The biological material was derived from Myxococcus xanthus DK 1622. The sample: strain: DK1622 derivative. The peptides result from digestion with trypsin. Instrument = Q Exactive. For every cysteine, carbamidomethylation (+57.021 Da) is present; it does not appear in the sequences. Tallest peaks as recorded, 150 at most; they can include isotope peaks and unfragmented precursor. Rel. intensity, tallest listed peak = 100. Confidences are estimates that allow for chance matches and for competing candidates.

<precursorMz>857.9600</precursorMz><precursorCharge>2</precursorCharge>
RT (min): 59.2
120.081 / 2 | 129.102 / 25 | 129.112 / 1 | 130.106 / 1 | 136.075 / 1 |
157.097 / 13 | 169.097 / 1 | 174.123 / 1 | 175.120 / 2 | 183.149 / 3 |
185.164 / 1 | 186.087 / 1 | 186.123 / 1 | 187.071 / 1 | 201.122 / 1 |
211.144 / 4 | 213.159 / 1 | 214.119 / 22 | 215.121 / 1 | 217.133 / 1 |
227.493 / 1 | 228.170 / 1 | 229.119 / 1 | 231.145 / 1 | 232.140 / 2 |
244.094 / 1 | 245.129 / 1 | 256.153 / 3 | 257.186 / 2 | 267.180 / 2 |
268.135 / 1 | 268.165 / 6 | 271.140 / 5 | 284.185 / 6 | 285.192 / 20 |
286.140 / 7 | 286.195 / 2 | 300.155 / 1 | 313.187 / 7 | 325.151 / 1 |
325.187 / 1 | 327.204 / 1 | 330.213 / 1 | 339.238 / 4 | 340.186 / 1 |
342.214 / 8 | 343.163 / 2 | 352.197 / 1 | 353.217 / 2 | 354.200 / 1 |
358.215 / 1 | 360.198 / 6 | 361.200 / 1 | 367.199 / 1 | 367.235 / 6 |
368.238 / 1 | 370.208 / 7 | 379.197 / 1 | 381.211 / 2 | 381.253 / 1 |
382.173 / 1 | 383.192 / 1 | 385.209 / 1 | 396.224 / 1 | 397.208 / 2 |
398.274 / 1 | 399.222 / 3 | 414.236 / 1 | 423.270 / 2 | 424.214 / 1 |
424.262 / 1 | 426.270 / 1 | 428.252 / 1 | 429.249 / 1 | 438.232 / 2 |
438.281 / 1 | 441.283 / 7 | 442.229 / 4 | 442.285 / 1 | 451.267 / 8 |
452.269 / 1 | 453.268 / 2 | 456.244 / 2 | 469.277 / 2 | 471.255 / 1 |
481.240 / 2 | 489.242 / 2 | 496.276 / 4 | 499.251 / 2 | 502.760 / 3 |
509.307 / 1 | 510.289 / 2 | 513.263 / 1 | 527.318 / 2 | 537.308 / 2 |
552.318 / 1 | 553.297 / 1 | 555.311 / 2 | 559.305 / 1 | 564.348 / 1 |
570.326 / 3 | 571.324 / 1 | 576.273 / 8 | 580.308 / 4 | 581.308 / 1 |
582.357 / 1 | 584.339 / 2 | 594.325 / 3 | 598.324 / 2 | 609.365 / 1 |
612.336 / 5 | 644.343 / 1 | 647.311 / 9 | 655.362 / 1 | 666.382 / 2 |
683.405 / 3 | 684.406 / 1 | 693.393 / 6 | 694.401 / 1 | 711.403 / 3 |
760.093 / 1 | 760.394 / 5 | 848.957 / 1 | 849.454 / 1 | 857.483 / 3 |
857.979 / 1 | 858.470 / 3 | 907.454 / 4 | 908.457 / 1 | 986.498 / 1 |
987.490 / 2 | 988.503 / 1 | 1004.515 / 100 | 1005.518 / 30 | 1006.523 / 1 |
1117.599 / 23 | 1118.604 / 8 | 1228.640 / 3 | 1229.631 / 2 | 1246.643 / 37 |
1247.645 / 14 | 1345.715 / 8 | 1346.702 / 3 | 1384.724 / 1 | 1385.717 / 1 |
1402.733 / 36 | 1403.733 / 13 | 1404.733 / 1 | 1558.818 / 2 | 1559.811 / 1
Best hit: GVGVGVELPFLASEQGR
P(correct): 99%
Mods: none; Molecular formula: C76H123N21O24; Theoretical neutral mass: 1713.9050 Da; Cleavages seen: 14 of 16; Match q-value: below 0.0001
Fragment annotation: 175.120 y1 | 232.140 y2 | 360.198 y3 | 489.242 y4 | 576.273 y5 | 647.311 y6 | 760.394 y7 | 1004.515 y9 | 502.760 y9^2 | 1117.599 y10 | 559.305 y10^2 | 1246.643 y11 | 1345.715 y12 | 1402.733 y13 | 1558.818 y15 | 157.097 b2 | 214.119 b3 | 313.187 b4 | 370.208 b5 | 469.277 b6 | 598.324 b7 | 711.403 b8 | 986.498 y9-H2O | 987.490 y9-NH3 | 1228.640 y11-H2O | 1384.724 y13-H2O | 1385.717 y13-NH3 | 352.197 b5-H2O | 451.267 b6-H2O | 580.308 b7-H2O | 693.393 b8-H2O | 129.102 a2 | 186.123 a3 | 285.192 a4 | 342.214 a5 | 441.283 a6 | 570.326 a7 | 683.405 a8 | 848.957 p-H2O^2 | 183.149 internal LP-CO | 186.087 internal QG | 201.122 internal VE-CO | 211.144 internal LP | 217.133 internal PF-CO | 229.119 internal VE | 245.129 internal PF | 286.140 internal GVE | 340.186 internal ELP | 358.215 internal LPF | 385.209 internal VGVE | 399.222 internal GVEL | 429.249 internal PFLA | 120.081 imm. F | 129.112 imm. R | 130.106 a2+i | 215.121 b3+i | 286.195 a4+i | 361.200 y3+i | 442.285 a6+i | 452.269 b6-H2O+i | 571.324 a7+i | 581.308 b7-H2O+i | 684.406 a8+i | 694.401 b8-H2O+i | 849.454 p-H2O^2+i | 1005.518 y9+i | 1006.523 y9+2i | 1118.604 y10+i | 1247.645 y11+i | 1403.733 y13+i | 1404.733 y13+2i | 1559.811 y15+i